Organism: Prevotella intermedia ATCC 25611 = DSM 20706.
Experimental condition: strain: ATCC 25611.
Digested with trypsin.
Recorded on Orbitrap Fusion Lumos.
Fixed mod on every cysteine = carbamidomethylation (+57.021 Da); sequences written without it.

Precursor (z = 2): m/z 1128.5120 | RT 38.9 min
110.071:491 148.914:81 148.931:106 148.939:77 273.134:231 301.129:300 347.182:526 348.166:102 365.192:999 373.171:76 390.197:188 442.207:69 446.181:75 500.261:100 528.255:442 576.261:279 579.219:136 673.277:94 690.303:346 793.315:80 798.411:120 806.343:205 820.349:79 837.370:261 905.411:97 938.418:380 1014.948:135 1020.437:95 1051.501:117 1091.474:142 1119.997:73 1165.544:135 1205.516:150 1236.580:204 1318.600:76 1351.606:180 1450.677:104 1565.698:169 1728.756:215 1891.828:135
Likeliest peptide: NLHYYDVDANITFNGENEK (99%)
Theoretical neutral mass: 2255.0131 Da; Share of listed intensity explained: 92%; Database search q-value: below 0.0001; Neutral mass: 2255.009 Da; Residues whose order the peaks leave open: N1-L2, G15-E16, N17-K19
Matched peaks:
mz,ion
110.071,H immonium
273.134,int HY-CO
301.129,int HY
347.182,b3-H2O
348.166,b3-NH3
365.192,b3
373.171,y3-NH3
390.197,y3
500.261,a4
528.255,b4
576.261,y5
579.219,int HYYD
673.277,y6-NH3
690.303,y6
806.343,b6
820.349,y7-NH3
837.370,y7
905.411,b7
938.418,y8
1014.948,y17^2+
1020.437,b8
1051.501,y9
1091.474,b9
1119.997,parent-NH3^2+
1165.544,y10
1205.516,b10
1236.580,y11
1318.600,b11
1351.606,y12
1450.677,y13
1565.698,y14
1728.756,y15
1891.828,y16